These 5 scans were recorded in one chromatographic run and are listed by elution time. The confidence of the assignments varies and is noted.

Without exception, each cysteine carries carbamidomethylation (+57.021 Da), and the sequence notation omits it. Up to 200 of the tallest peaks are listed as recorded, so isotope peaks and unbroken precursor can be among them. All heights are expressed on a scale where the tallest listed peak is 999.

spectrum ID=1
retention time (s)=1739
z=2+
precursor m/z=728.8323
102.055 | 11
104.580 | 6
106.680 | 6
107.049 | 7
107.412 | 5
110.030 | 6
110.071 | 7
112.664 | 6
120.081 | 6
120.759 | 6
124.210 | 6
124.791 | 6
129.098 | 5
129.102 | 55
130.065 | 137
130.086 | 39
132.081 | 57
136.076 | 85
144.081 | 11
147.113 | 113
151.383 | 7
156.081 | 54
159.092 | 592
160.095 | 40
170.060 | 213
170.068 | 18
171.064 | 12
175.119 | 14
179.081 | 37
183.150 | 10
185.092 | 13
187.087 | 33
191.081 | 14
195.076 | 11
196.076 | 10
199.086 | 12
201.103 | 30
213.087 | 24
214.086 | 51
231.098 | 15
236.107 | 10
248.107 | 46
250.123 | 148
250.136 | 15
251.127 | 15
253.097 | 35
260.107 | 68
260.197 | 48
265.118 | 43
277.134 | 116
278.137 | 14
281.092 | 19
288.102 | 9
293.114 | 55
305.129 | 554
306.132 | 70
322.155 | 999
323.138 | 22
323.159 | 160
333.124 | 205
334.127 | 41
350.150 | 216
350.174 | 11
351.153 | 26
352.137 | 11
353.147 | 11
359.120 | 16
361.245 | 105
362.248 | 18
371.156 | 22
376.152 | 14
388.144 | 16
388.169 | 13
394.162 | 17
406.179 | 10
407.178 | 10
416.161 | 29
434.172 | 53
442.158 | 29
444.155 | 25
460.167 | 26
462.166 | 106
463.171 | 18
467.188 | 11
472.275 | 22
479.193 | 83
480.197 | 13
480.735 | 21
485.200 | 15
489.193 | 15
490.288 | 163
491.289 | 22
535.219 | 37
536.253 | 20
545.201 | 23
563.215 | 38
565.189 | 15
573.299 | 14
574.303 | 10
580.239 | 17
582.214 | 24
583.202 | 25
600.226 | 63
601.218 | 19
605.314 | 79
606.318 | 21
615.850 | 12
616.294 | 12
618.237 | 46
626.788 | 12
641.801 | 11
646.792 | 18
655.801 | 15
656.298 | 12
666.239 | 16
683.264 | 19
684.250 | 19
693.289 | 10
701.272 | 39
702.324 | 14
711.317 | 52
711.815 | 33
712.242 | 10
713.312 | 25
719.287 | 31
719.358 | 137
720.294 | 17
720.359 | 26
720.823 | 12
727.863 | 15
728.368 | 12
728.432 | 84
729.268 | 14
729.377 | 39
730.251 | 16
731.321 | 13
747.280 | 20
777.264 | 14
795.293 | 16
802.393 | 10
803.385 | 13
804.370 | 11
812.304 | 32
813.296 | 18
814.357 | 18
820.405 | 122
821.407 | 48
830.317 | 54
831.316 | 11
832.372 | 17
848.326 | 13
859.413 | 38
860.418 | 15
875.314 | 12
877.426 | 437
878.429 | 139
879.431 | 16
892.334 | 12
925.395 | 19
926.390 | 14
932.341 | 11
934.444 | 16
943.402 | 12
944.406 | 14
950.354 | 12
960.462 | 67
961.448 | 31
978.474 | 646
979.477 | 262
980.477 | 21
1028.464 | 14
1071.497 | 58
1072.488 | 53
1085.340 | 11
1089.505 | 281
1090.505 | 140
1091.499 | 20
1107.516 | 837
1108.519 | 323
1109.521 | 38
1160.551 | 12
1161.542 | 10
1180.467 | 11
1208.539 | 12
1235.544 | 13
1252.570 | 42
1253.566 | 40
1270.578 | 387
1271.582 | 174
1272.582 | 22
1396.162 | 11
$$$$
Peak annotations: no ion series assigned
Assignment: not identified
Neutral mass: 1455.650 Da

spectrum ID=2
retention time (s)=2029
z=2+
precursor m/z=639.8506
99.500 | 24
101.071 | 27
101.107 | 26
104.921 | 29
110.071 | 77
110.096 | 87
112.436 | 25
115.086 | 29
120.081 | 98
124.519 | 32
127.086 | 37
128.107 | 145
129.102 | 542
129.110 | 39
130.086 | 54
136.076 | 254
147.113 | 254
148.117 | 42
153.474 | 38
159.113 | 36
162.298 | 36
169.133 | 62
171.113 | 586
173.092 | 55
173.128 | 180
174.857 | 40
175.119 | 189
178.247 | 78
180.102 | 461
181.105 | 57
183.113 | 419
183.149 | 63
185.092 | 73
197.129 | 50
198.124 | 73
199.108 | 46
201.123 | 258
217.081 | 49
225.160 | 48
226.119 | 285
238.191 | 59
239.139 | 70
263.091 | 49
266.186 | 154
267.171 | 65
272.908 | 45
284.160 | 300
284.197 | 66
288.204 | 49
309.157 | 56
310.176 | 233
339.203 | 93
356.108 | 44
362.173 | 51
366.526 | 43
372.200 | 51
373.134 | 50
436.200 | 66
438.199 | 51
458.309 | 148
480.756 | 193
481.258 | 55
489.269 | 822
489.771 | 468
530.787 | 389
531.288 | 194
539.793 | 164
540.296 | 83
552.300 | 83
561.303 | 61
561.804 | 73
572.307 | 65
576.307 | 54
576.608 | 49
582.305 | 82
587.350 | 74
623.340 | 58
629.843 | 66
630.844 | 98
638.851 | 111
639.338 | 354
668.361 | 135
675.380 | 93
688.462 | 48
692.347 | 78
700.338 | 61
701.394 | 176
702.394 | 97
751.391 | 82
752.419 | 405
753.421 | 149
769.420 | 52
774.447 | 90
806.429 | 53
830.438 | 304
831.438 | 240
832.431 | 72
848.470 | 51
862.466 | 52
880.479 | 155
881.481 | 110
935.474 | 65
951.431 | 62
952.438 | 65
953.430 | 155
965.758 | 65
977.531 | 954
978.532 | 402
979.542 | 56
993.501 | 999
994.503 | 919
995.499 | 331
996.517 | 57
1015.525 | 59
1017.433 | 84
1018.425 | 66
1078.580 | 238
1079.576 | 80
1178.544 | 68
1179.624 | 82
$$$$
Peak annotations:
- y(1) +K, 147.113
- y(2) +Y, 310.176
- y(4) +E(me)V, 552.300
- y(6) +IS, 752.419
- y(7) +Q, 880.479
- y(8) +P, 977.531
- y(8)^2, 489.269
- y(9) +T, 1078.580
- y(9)^2, 539.793
- y(10) +T, 1179.624
- b(2) +VT, 201.123
- y(1)-H2O, 129.102
- y(1)-NH3, 130.086
- y(7)-H2O, 862.466
- y(8)-NH3^2, 480.756
- y(9)-H2O^2, 530.787
- b(2)-H2O, 183.113
- b(3)-H2O, 284.160
- b(6)-NH3, 623.340
- a(2), 173.128
- p-H2O^2, 630.844
- internal TP-CO, 171.113
- internal PQ-CO, 198.124
- internal TP, 199.108
- internal PQ, 226.119
- internal PQI, 339.203
- internal PQISE(me)V, 668.361
- Imm-Q, 101.071
- Imm-K, 101.107
- Imm-Y, 136.076
- y(1) 13C, 148.117
- y(8)-NH3^2 13C, 481.258
- y(8)^2 13C, 489.771
- y(9)-H2O^2 13C, 531.288
- y(9)^2 13C, 540.296
- y(6) 13C, 753.421
- y(7) 13C, 881.481
- y(8) 13C, 978.532
- y(8) 13C2, 979.542
- y(9) 13C, 1079.576
Assignment: VTTPQISE(me)VYK (probable, 85%)
Elemental formula: C58H95N13O19
Theoretical neutral mass: 1277.6867 Da
Neutral mass: 1277.687 Da

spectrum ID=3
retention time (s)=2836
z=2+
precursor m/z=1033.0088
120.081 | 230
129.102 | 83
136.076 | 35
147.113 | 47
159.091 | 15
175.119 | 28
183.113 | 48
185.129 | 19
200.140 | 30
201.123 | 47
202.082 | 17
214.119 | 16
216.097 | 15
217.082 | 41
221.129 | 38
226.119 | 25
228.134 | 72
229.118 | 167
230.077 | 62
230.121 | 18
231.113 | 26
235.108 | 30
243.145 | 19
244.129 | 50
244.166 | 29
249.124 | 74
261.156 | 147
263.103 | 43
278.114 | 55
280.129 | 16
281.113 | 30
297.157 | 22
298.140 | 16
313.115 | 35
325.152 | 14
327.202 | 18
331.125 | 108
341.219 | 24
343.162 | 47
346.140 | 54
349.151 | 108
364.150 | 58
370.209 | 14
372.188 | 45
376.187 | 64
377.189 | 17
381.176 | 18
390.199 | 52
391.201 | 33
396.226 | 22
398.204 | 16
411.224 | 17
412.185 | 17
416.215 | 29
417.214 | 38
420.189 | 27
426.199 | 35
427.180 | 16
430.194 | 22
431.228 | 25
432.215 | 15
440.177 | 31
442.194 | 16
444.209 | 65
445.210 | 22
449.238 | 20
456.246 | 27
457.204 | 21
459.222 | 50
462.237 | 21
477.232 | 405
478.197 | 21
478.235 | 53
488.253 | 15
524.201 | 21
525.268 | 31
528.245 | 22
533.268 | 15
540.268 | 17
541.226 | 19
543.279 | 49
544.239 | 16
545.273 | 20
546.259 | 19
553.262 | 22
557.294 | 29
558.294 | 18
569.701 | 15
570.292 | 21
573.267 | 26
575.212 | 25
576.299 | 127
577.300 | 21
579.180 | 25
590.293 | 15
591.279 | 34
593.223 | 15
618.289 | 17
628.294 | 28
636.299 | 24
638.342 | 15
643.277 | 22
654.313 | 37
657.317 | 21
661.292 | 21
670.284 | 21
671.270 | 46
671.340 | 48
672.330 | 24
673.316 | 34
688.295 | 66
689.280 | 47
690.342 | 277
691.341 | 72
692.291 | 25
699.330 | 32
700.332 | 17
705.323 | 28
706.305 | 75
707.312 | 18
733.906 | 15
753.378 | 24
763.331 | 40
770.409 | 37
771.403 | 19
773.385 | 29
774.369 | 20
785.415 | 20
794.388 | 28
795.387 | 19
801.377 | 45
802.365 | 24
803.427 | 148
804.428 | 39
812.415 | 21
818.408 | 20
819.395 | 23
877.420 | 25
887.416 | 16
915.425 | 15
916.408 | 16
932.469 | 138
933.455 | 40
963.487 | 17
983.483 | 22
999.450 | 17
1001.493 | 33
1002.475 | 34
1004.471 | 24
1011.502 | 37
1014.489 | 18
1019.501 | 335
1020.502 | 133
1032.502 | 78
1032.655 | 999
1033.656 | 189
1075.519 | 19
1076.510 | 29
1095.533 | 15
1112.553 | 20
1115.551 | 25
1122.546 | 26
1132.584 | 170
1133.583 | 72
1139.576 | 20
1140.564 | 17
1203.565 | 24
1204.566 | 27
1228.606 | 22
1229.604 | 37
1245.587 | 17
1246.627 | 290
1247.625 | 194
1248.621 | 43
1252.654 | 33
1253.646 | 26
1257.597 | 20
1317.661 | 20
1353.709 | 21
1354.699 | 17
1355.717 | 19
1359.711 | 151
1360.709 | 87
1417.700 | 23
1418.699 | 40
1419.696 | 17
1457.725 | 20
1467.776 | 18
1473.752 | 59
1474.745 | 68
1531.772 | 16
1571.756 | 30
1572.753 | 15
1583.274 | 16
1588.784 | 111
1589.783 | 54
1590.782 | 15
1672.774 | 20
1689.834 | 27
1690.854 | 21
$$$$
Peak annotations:
- y(1) +K, 147.113
- y(2) +N, 261.156
- y(3) +E, 390.199
- y(5) +VS, 576.299
- y(6) +N, 690.342
- y(7) +I, 803.427
- y(8) +E, 932.469
- y(9) +S, 1019.501
- y(10) +L, 1132.584
- y(11) +N, 1246.627
- y(12) +I, 1359.711
- y(13) +N(deam), 1474.745
- y(15) +TN, 1689.834
- b(2) +ID, 229.118
- b(3) +F, 376.187
- b(4) +T, 477.232
- b(5) +N, 591.279
- b(6) +N(deam), 706.305
- b(7) +I, 819.395
- b(14), 1588.784
- y(1)-H2O, 129.102
- y(2)-H2O, 243.145
- y(2)-NH3, 244.129
- y(3)-H2O, 372.188
- y(6)-H2O, 672.330
- y(6)-NH3, 673.316
- y(7)-H2O, 785.415
- y(9)-H2O, 1001.493
- y(9)-NH3, 1002.475
- y(11)-NH3, 1229.604
- y(13)-NH3, 1457.725
- b(4)-H2O, 459.222
- b(5)-H2O, 573.267
- b(6)-H2O, 688.295
- b(6)-NH3, 689.280
- b(7)-H2O, 801.377
- b(7)-NH3, 802.365
- b(8)-H2O, 915.425
- b(8)-NH3, 916.408
- b(14)-NH3, 1571.756
- a(2), 201.123
- a(4), 449.238
- internal IN-CO, 200.140
- internal NN(deam)-CO, 202.082
- internal NV, 214.119
- internal TN, 216.097
- internal SE, 217.082
- internal FT-CO, 221.129
- internal IN, 228.134
- internal NN(deam), 230.077
- internal FT-H2O, 231.113
- internal DF-CO, 235.108
- internal FT, 249.124
- internal DF, 263.103
- internal TNN(deam)-H2O, 313.115
- internal INV, 327.202
- internal TNN(deam), 331.125
- internal INL, 341.219
- internal NN(deam)I, 343.162
- internal DFT-H2O, 346.140
- internal DFT, 364.150
- internal NVSE, 430.194
- internal TNN(deam)I, 444.209
- internal N(deam)INL, 456.246
- internal NN(deam)IN, 457.204
- internal DFTN, 478.197
- Imm-F, 120.081
- b(2) 13C, 230.121
- b(3) 13C, 377.189
- internal TNN(deam)I 13C, 445.210
- b(4) 13C, 478.235
- y(5) 13C, 577.300
- y(6) 13C, 691.341
- b(6) 13C, 707.312
- y(7) 13C, 804.428
- y(9) 13C, 1020.502
- y(10) 13C, 1133.583
- y(11) 13C, 1247.625
- y(11) 13C2, 1248.621
- y(12) 13C, 1360.709
- b(14)-NH3 13C, 1572.753
- b(14) 13C, 1589.783
- b(14) 13C2, 1590.782
Assignment: IDFTNN(deam)INLSEINVSENK (secure, 98%)
Elemental formula: C88H141N23O34
Theoretical neutral mass: 2064.0011 Da
Neutral mass: 2064.003 Da

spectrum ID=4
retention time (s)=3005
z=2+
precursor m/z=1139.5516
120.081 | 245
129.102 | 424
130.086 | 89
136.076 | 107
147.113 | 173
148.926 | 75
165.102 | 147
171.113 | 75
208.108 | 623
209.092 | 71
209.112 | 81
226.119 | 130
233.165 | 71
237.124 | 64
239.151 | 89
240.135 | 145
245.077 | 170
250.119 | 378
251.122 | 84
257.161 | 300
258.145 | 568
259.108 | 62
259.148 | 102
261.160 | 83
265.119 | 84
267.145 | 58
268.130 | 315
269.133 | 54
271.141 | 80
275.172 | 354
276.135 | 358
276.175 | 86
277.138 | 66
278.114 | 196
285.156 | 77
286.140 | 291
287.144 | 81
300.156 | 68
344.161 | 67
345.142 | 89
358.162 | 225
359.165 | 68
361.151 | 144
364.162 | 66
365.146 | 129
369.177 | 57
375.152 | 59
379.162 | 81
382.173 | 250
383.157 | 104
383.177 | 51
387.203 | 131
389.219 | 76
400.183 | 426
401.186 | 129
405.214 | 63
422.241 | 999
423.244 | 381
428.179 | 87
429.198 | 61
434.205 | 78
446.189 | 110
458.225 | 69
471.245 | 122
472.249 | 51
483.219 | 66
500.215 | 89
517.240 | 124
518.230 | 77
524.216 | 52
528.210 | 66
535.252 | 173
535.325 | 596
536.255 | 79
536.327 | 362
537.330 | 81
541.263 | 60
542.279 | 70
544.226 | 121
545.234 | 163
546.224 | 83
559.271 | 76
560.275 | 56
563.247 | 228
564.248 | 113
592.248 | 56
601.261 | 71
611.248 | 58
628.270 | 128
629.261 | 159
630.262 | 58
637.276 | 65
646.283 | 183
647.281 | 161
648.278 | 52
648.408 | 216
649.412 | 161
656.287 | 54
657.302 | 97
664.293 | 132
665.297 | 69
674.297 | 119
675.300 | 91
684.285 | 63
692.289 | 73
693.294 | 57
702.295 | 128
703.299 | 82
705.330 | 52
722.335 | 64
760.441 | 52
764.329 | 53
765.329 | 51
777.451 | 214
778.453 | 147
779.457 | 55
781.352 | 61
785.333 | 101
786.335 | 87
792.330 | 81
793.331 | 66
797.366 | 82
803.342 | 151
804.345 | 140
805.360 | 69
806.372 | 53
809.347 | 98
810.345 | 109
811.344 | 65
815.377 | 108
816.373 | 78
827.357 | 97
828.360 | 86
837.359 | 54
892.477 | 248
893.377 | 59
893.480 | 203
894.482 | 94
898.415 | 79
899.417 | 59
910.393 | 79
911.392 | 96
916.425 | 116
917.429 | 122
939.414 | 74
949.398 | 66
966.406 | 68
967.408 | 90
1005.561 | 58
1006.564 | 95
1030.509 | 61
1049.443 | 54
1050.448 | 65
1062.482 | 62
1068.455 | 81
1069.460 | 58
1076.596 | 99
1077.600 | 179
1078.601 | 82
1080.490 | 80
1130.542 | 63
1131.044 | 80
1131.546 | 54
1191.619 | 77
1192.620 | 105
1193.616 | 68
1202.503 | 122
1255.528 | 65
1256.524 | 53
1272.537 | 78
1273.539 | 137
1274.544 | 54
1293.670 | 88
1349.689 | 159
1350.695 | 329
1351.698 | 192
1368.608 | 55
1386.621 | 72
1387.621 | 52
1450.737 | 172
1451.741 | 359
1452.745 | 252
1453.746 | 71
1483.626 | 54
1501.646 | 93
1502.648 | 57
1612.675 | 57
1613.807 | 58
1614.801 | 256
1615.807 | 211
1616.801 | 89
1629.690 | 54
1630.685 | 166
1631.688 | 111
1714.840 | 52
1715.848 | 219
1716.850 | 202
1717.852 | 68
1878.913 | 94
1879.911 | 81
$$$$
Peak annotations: no ion series assigned
Assignment: unassigned
Neutral mass: 2277.089 Da

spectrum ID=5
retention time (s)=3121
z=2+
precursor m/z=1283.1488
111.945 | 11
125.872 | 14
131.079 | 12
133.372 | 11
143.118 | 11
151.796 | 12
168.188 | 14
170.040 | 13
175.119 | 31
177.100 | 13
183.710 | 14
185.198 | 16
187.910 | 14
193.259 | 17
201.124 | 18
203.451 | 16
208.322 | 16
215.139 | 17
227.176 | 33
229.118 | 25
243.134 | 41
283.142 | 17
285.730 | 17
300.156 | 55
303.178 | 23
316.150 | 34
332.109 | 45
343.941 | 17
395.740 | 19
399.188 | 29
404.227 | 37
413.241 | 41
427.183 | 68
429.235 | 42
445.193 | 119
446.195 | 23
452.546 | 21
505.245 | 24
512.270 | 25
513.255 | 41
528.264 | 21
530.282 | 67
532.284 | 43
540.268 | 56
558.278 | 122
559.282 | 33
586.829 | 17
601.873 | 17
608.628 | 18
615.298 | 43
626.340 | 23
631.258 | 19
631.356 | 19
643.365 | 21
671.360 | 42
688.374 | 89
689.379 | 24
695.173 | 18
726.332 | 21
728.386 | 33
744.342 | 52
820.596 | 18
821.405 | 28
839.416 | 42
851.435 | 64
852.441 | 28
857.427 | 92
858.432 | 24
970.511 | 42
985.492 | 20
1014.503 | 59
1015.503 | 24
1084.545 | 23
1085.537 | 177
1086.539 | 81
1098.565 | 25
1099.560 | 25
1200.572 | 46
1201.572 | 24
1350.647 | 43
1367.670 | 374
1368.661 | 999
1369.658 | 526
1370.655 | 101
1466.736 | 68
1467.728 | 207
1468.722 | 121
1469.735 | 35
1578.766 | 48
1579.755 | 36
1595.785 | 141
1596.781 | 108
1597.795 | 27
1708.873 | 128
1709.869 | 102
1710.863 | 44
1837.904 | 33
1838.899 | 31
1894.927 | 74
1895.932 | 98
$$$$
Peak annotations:
- y(1) +R, 175.119
- y(2) +Q, 303.178
- y(3) +T, 404.227
- y(4) +Q, 532.284
- y(5) +V, 631.356
- y(6) +G, 688.374
- y(7) +Y, 851.435
- y(8) +Y, 1014.503
- y(9) +A, 1085.537
- y(10) +N(deam), 1200.572
- y(12) +PA, 1368.661
- y(13) +V, 1467.728
- y(14) +Q, 1595.785
- y(15) +L, 1708.873
- y(16) +E, 1837.904
- y(17) +G, 1894.927
- b(2) +IE, 243.134
- b(4) +SD, 445.193
- b(5) +L, 558.278
- b(6) +L, 671.360
- b(7) +G, 728.386
- b(8) +E, 857.427
- b(9) +L, 970.511
- b(10) +Q, 1098.565
- y(12)-H2O, 1350.647
- y(14)-NH3, 1578.766
- b(4)-H2O, 427.183
- b(5)-H2O, 540.268
- b(8)-H2O, 839.416
- a(2), 215.139
- a(5), 530.282
- a(6), 643.365
- internal DL-CO, 201.124
- internal LL, 227.176
- internal DL, 229.118
- internal LGE, 300.156
- internal SDL, 316.150
- internal ESD, 332.109
- internal LLGE, 413.241
- internal SDLL, 429.235
- b(4) 13C, 446.195
- b(5) 13C, 559.282
- y(6) 13C, 689.379
- y(7) 13C, 852.441
- b(8) 13C, 858.432
- y(8) 13C, 1015.503
- y(9) 13C, 1086.539
- b(10) 13C, 1099.560
- y(10) 13C, 1201.572
- y(12) 13C, 1369.658
- y(12) 13C2, 1370.655
- y(13) 13C, 1468.722
- y(13) 13C2, 1469.735
- y(14)-NH3 13C, 1579.755
- y(14) 13C, 1596.781
- y(14) 13C2, 1597.795
- y(15) 13C, 1709.869
- y(15) 13C2, 1710.863
- y(16) 13C, 1838.899
- y(17) 13C, 1895.932
Assignment: IESDLLGELQVPAN(deam)AYYGVQTQR (secure, 99%)
Elemental formula: C113H177N29O39
Theoretical neutral mass: 2564.2758 Da
Neutral mass: 2564.283 Da

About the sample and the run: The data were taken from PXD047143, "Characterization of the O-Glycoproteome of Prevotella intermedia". Source species: Prevotella intermedia ATCC 25611 = DSM 20706. Recorded for this sample: strain: ATCC 25611. Proteins were subjected to digestion with trypsin. For these measurements the instrument was Orbitrap Fusion Lumos.